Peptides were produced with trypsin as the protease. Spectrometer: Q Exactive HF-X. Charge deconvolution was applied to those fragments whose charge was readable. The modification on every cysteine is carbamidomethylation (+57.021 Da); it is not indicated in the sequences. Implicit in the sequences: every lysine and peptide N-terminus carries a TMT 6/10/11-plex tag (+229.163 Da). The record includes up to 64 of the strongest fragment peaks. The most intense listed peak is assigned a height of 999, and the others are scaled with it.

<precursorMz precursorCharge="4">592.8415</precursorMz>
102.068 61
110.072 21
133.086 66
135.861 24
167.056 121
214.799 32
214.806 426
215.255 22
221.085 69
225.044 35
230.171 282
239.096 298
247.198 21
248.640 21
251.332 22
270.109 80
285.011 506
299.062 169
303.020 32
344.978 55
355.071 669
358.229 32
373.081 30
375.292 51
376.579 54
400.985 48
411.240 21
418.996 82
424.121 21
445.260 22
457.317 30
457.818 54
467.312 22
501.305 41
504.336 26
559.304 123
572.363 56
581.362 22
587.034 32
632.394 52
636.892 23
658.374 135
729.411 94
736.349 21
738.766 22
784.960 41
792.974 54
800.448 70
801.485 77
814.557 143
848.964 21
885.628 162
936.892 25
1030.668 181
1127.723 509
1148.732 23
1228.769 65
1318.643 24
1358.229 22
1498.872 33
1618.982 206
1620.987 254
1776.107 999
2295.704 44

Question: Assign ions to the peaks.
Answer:
230.171	whole tag
358.229	b1
376.579	y6 3+
445.260	b2
467.312	y4 2+
559.304	b3
658.374	b4
729.411	b5
784.960	y11 2+
800.448	b6
1030.668	y5
1127.723	y6
1228.769	y7

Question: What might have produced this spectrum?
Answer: QSNVAAPGDATPPAEKK
Chance of being right: 99%

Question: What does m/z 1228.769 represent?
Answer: You are looking at y7 at m/z 1228.769, which corresponds to the last 7 residues (TPPAEKK), charge 1+.

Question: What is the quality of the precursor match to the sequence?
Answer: The m/z calculates to 592.8414, so the error is +0.1 ppm.